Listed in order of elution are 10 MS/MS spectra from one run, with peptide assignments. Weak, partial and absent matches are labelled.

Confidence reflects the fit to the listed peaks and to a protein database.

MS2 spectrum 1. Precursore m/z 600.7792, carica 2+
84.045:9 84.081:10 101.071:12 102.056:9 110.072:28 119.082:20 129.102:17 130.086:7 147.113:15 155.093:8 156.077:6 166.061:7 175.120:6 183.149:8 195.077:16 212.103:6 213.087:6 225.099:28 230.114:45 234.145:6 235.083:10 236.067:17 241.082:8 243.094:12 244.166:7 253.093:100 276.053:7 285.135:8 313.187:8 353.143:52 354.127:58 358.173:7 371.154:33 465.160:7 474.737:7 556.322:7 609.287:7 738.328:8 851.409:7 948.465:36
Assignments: {"84.045": "immonium E-H2O", "84.081": "immonium K-NH3", "102.056": "immonium E", "110.072": "immonium H", "129.102": "y_1-H2O", "130.086": "y_1-NH3", "147.113": "y_1", "225.099": "a_2", "234.145": "y_2", "235.083": "b_2-H2O", "253.093": "b_2", "474.737": "y_9^2+", "609.287": "y_6", "738.328": "y_7", "851.409": "y_8", "948.465": "y_9"}
Sequence: DHPLESSSNSK
Chance of being right: 0.99
Other candidates: -

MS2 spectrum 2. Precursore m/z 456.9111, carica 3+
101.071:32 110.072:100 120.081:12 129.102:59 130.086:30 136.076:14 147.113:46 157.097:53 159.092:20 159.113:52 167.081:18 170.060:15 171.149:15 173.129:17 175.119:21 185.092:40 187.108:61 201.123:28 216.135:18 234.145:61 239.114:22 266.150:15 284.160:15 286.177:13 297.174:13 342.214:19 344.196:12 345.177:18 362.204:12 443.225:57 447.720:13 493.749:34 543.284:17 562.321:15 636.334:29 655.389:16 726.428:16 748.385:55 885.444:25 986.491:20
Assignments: {"101.071": "immonium Q", "110.072": "immonium H", "129.102": "y_1-H2O", "130.086": "y_1-NH3", "147.113": "y_1", "157.097": "a_2", "159.113": "internal SV-CO", "167.081": "b_2-H2O", "173.129": "internal VT-CO", "185.092": "b_2", "187.108": "internal SV", "201.123": "internal VT", "216.135": "y_2-H2O", "234.145": "y_2", "239.114": "internal TH", "266.150": "b_3-H2O", "284.160": "b_3", "286.177": "internal SVV", "344.196": "y_3-H2O", "345.177": "y_3-NH3", "362.204": "y_3", "443.225": "y_8^2+", "447.720": "b_9^2+", "493.749": "y_9^2+", "543.284": "y_10^2+", "562.321": "y_5", "636.334": "y_12^2+", "748.385": "y_7", "885.444": "y_8", "986.491": "y_9"}
Sequence: PSVVTHGESLQSK
Chance of being right: 0.99
Other candidates: -

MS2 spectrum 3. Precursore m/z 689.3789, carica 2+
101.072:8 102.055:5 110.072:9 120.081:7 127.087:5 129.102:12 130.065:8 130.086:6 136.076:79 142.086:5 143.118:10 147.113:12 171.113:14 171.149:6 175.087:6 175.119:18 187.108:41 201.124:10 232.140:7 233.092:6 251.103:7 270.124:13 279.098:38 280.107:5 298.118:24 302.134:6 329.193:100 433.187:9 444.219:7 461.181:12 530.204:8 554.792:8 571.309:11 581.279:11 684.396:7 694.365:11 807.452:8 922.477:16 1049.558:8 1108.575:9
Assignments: {"110.072": "immonium H", "143.118": "a_2", "171.113": "b_2", "175.119": "y_1", "232.140": "y_2", "302.134": "internal K[Carboxymethyl]D", "329.193": "y_3", "444.219": "y_4", "554.792": "y_9^2+", "571.309": "b_5", "581.279": "y_5", "684.396": "b_6", "694.365": "y_6", "807.452": "y_7", "922.477": "y_8", "1049.558": "b_9", "1108.575": "y_9"}
Sequence: GLVK[Carboxymethyl]DIIHDPGR
Chance of being right: 0.75
Other candidates: -

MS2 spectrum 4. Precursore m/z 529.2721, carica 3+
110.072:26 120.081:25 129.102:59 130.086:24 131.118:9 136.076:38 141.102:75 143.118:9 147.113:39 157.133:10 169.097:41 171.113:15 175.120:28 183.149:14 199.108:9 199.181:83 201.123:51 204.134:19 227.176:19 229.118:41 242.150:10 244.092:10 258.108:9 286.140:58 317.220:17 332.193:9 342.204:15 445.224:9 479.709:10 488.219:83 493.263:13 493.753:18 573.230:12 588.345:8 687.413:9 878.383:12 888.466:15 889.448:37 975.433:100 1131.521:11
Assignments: {"175.120": "y_1", "199.181": "a_2", "227.176": "b_2", "286.140": "internal DIG", "342.204": "b_3", "479.709": "y_8-NH3^2+", "488.219": "y_8^2+", "878.383": "y_7", "975.433": "y_8", "1131.521": "y_10"}
Sequence: LIDIGVPC[Carbamidomethyl]NN[Deamidated]KGER
Chance of being right: 0.45
Other candidates: LIDIGVPC[Carbamidomethyl]N[Deamidated]NKGER [0.35]
Same sequence; the site is what is uncertain.

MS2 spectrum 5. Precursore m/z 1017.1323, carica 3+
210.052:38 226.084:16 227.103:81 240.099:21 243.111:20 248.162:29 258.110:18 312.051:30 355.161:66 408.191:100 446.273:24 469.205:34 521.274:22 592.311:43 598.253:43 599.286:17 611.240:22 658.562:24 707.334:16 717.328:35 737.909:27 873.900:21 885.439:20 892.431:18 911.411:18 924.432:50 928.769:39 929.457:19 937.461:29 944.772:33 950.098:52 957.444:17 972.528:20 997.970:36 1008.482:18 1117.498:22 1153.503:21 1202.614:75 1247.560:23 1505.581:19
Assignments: {"248.162": "y_2", "258.110": "internal ADA", "355.161": "internal PEQ", "408.191": "y_3", "469.205": "internal PEQN", "521.274": "y_4", "592.311": "y_5", "707.334": "y_6", "873.900": "y_15^2+", "892.431": "y_8", "924.432": "y_16^2+", "950.098": "y_24^3+", "997.970": "y_17^2+", "1117.498": "y_19-NH3^2+", "1153.503": "y_10", "1247.560": "y_21^2+"}
Sequence: SIPEQNEQQFTLQNTHNM[Oxidation]NADAIC[Carbamidomethyl]TK at M+1
Chance of being right: 0.85
Other candidates: -

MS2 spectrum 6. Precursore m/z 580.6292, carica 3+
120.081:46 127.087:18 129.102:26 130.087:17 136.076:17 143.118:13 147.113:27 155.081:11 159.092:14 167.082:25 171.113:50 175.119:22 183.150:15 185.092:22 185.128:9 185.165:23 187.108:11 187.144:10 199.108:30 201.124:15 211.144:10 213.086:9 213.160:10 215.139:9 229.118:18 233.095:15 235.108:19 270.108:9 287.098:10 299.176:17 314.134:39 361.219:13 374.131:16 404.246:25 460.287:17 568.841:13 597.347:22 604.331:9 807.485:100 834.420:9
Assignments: {"120.081": "immonium F", "171.113": "a_2", "175.119": "y_1", "183.150": "internal PL-CO", "187.108": "internal VS", "199.108": "b_2", "211.144": "internal PL", "235.108": "internal FS", "287.098": "internal GND", "299.176": "y_5^2+", "314.134": "b_3", "361.219": "y_3", "374.131": "internal SGND", "404.246": "y_7^2+", "460.287": "y_4", "597.347": "y_5", "807.485": "y_7"}
Sequence: [Delta:H(2)C(2)]-TADFSGNDVPLHVSVR
Chance of being right: 0.40
Other candidates: -

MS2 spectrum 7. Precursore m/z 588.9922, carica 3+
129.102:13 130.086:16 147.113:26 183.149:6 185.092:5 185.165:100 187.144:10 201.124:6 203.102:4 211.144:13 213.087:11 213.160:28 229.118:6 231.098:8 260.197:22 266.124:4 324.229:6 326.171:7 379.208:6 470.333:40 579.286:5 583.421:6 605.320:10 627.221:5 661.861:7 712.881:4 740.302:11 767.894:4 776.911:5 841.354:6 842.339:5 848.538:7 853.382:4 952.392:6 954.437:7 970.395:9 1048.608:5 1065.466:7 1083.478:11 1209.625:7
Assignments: {"129.102": "y_1-H2O", "130.086": "y_1-NH3", "147.113": "y_1", "183.149": "internal IP-CO", "185.165": "a_2", "187.144": "y_3^2+", "201.124": "internal VE-CO", "203.102": "internal ET-CO", "211.144": "internal IP", "213.087": "internal ET-H2O", "213.160": "b_2", "229.118": "internal VE", "231.098": "internal ET", "260.197": "y_2", "324.229": "internal IPL", "470.333": "y_4", "583.421": "y_5", "605.320": "y_10^2+", "661.861": "y_11^2+", "767.894": "y_13-H2O^2+", "776.911": "y_13^2+", "1209.625": "y_10"}
Sequence: LVETLC[Carbamidomethyl]AEHQ[Deamidated]IPLIK
Chance of being right: 0.45
Other candidates: -

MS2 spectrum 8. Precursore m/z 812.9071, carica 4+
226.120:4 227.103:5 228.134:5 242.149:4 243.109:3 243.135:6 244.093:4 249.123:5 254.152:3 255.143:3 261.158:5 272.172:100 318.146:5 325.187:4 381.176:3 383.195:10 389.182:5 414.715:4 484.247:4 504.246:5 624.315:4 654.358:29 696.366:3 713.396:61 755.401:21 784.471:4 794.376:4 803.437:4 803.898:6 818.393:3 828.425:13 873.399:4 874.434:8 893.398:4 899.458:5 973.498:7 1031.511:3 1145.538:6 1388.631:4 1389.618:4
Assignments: {"226.120": "internal AGP", "227.103": "internal PE", "228.134": "internal QV", "242.149": "internal LQ", "243.135": "internal EL", "249.123": "b_2", "255.143": "y_2-NH3", "272.172": "y_2", "318.146": "b_3-H2O", "381.176": "internal GPPE", "383.195": "internal PVAD", "389.182": "b_4-H2O", "654.358": "y_6", "755.401": "y_7"}
Sequence: FTSALAGPPELQEGQQAHLEC[Carbamidomethyl]QVTPVADPR at M+2
Chance of being right: 0.60
Other candidates: -

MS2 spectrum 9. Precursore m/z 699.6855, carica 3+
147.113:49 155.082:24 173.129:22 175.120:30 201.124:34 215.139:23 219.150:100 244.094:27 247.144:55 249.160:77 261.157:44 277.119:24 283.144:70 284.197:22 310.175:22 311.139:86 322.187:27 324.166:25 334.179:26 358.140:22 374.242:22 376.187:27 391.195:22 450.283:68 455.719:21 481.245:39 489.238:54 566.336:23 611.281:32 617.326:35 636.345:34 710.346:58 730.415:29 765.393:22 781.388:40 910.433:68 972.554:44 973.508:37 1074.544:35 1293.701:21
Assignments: {"147.113": "y_1", "261.157": "y_2", "324.166": "b_2", "374.242": "y_3", "391.195": "b_7^2+", "455.719": "b_8^2+", "611.281": "b_5", "617.326": "y_5", "710.346": "b_6", "730.415": "y_6", "781.388": "b_7", "910.433": "b_8", "973.508": "y_8", "1074.544": "y_9"}
Sequence: K[Carboxymethyl]HTDAVAELTDQLDQLNK
Chance of being right: 0.70
Other candidates: -

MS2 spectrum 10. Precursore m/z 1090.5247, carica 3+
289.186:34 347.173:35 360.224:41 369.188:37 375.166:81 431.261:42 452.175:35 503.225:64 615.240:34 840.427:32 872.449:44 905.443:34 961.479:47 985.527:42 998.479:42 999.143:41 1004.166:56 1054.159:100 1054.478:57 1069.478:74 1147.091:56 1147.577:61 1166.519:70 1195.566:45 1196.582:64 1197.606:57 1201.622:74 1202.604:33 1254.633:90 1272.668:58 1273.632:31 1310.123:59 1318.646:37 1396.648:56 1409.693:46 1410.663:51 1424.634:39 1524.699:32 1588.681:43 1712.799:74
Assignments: {"289.186": "y_3", "360.224": "y_4", "375.166": "internal PNY", "431.261": "y_5", "452.175": "b_4-H2O", "503.225": "internal PNYQ", "615.240": "b_5-H2O", "840.427": "y_18^2+", "872.449": "y_10", "961.479": "y_20^2+", "985.527": "y_11", "1069.478": "b_20-NH3^2+", "1147.091": "y_24^2+", "1197.606": "y_25^2+", "1201.622": "y_13", "1254.633": "y_26^2+", "1272.668": "y_14", "1310.123": "y_27-NH3^2+", "1318.646": "y_27^2+", "1409.693": "y_15", "1410.663": "b_27-H2O^2+"}
Sequence: EEPNYQNTGTNVIEAAQHASELGNQAAAAAAK at M+1
Chance of being right: 0.90
Other candidates: -

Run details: Organisms in this study: Caenorhabditis elegans and Homo sapiens. Enzyme used for proteolysis: trypsin. Acquired on Q Exactive HF with HCD.